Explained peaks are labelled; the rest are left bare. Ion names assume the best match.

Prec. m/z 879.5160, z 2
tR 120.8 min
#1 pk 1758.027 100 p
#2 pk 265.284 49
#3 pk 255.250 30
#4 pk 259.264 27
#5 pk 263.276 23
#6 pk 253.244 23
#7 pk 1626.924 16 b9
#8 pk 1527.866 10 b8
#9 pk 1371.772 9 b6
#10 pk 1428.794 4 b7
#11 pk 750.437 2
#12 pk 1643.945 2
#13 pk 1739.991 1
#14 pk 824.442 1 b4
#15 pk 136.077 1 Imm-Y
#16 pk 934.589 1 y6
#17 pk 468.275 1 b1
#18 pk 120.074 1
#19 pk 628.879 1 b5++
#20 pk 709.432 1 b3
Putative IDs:
#1 [TMTpro]-YQLDK[TMTpro]DGVVL (99%)
Elemental formula: C68[13C]14H134N14[15N]4O23; Theoretical neutral mass: 1757.0220 Da; Explained intensity: 48%; Neutral mass: 1757.017 Da; Peptide ends: one end was not made by the enzyme; Order taken from the database: Q2-L3

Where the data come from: Source species: Cricetulus griseus. Conditions of this sample: run type: fraction series; strain: CHO-K1 GS; material: cells; extract: tryptic peptides, high pH reversed-phase fraction; fraction: fraction 3. The proteins underwent trypsin digestion. The mass spectrometer was timsTOF Pro.